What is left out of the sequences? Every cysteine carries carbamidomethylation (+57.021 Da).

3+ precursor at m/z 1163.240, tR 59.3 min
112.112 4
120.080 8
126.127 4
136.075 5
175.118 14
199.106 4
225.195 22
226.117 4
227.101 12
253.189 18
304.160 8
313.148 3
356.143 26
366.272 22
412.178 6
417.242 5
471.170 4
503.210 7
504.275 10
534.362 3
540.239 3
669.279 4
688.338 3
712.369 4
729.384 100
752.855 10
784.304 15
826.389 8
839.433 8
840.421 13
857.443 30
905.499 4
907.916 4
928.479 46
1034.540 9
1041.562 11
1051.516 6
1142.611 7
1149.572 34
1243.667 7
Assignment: (ac)-VLLPAQDQEDPEEFYVLSETTLAQPQSLER (high)
Theoretical neutral mass: 3486.7042 Da; Matched intensity: 67%; Species: Homo sapiens; Stretches of unproven order: V1-E19, P25-Q26
Assigned peaks:
ion	m/z
y(1)	175.12
y(2)	304.16
y(3)	417.24
y(4)	504.28
y(6)	729.38
y(7)	857.44
y(8)	928.48
y(9)	1041.56
y(10)	1142.61
y(11)	1243.67
y(7)-18	839.43
y(7)-17	840.42
internal PE-28	199.11
internal QP	226.12
internal PE	227.10
internal PQS	313.15
internal PEE	356.14
internal PAQD	412.18
internal EDPE	471.17
internal PEEF	503.21
internal PAQDQ	540.24
internal PAQDQE	669.28
F immonium	120.08
Y immonium	136.08

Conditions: The sample was sourced from Homo sapiens. Digestion of the proteins employed trypsin. The technique used to fragment the peptides was HCD.